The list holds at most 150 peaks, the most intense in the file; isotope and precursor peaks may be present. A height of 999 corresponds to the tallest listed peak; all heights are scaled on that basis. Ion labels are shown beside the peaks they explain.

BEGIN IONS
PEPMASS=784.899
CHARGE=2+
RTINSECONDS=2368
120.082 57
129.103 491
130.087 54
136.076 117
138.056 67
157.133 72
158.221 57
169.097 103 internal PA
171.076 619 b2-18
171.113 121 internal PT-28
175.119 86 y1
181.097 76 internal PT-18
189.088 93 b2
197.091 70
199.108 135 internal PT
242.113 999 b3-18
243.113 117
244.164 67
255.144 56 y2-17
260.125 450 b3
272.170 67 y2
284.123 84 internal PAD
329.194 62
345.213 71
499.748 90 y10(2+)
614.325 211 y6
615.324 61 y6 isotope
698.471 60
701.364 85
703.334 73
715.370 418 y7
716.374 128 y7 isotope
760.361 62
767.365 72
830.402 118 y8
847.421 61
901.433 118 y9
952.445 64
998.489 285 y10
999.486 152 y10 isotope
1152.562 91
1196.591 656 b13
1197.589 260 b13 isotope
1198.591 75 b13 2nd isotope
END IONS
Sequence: STALPTPADTPSGTPR [firm]
Theoretical neutral mass: 1567.7842 Da
Backbone bonds with an ion: 10 of 15
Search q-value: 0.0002
Observed mass: 1567.783 Da
Order taken from the database: S1-T2, L4-T6, P11-G13

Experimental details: Recorded for this sample: material: conidial surface peptides (trypsin shaving); medium: potato dextrose agar. The proteins were cleaved with trypsin. Instrument = Q Exactive HF.